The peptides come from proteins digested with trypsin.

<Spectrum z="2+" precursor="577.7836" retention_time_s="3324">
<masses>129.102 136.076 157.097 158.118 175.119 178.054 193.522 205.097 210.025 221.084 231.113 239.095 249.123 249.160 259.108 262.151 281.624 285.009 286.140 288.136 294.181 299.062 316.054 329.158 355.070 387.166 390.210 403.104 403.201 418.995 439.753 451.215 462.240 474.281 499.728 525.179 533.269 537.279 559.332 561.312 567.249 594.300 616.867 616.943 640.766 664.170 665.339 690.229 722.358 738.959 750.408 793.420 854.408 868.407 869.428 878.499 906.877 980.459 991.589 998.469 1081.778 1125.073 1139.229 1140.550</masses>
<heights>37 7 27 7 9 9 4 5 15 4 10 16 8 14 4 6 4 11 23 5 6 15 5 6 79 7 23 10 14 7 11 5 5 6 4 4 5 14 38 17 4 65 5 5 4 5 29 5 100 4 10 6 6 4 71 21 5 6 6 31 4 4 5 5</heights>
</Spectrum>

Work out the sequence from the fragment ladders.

The precursor ion (m/z 577.7836, charge 2+) has a neutral mass of 1153.553 Da.

y series (read from the C-terminus; start 19.018, water plus a proton):
y1 175.119: +156.101 = R
y2 262.151: +87.032 = S
y? 390.210: +128.059 = a gap (could be Q, or A + G, in either order)
y? 537.279: +147.069 = F
y? 594.300: +57.021 = G
y? 665.339: +71.039 = A
y? 722.358: +57.019 = G
y? 869.428: +147.070 = F
y? 998.469: +129.041 = E
MH+ - last y ion: 156.09 = a gap (could be R, or G + V, in either order)

b series from the N-terminal end, starting value H+ (1.007):
b? 157.097: +156.090 = a gap (could be R, or G + V, in either order)
b? 286.140: +129.043 = E

From these steps alone: {156.090}EFGAGF{128.059}SR.

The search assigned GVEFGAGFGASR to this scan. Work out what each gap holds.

GV accounts for the 156.090 gap (calc. 156.090).
GA accounts for the 128.059 gap (calc. 128.059).
Peptide mass: 1153.552 Da (calculated).

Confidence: very strong, 99%
Peak assignments: 129.102 [a2+], 157.097 [b2+], 175.119 [y1+], 205.097 [internal FG], 262.151 [y2+], 286.140 [b3+], 390.210 [y4+], 537.279 [y5+], 594.300 [y6+], 665.339 [y7+], 722.358 [y8+], 869.428 [y9+], 998.469 [y10+]